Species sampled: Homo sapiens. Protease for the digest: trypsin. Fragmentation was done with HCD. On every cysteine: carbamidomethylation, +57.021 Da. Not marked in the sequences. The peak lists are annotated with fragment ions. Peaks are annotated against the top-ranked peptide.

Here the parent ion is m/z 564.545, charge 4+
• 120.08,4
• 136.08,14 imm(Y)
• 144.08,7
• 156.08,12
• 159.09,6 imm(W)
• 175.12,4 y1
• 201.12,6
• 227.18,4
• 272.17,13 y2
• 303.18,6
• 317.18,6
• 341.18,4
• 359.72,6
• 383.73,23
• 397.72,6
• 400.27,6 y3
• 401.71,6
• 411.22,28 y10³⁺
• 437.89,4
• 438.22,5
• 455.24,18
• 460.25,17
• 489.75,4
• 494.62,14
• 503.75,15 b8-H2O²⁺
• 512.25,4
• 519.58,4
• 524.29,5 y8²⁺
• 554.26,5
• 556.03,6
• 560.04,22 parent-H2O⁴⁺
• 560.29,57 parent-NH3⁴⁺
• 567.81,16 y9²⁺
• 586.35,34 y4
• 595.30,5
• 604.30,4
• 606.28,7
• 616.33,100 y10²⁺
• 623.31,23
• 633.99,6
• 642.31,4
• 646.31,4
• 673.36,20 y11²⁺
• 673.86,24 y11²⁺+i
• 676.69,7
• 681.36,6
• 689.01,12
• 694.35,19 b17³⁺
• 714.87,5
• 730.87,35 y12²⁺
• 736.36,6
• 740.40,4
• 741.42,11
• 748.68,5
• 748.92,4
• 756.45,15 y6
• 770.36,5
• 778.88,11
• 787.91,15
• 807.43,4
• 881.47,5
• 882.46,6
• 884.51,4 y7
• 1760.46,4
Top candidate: [+42.0106]-WKPPMIDNPSYQGIWKPR
Posterior probability: 90%
Modified residues: acetylation on the N-terminus | Cleavages seen: 11 of 17 | From protein: Calnexin (CANX, P27824) | Protein's organism: Homo sapiens | Stretches of unproven order: W1-I6, G13-I14